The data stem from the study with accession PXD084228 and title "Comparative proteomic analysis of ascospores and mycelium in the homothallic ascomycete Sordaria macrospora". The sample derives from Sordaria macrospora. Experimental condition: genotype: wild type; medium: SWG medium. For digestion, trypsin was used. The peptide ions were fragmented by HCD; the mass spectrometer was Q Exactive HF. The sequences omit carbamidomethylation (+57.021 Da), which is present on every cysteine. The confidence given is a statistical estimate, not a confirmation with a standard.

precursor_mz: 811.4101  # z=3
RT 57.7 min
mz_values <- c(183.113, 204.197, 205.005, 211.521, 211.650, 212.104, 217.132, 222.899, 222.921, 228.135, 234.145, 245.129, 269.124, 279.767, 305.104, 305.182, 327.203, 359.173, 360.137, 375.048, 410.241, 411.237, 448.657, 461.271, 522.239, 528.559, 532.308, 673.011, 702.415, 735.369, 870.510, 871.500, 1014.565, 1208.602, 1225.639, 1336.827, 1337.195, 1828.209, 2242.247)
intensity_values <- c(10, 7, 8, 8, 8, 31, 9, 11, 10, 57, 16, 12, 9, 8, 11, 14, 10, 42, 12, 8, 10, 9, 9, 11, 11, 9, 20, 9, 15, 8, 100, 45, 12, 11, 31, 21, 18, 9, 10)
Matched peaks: 234.145 = y2 +SK, 305.182 = y3 +A, 461.271 = y5 +GV, 532.308 = y6 +A, 702.415 = y8 +GI, 870.510 = y10 +PA, 1014.565 = y12 +GS, 228.135 = b2 +LN, 327.203 = b3 +V, 735.369 = y16-NH3 2+, 410.241 = b4-H2O, 212.104 = int. NP, 217.132 = int. PF-CO, 245.129 = int. PF, 269.124 = int. PNG, 359.173 = int. PFN, 522.239 = int. YPFN
Sequence: LNVTEEYPFNPNGSPAGIAGVASK
Estimated probability: 90%
Molecular formula: C108H166N28O36; Theoretical neutral mass: 2431.2020 Da; Precursor error: +2.7 ppm; Explained intensity: 58%; Backbone bonds with an ion: 9 of 23; Source protein: Phosphoribosylformylglycinamidine synthase (SMACR_03769, A0A8S8ZIR4); Protein positions: 1285-1308; Observed mass: 2431.208 Da; Order not shown by the fragments: L1-N2, T4-N12, G13-S14, P15-A16, G17-I18, G20-V21, S23-K24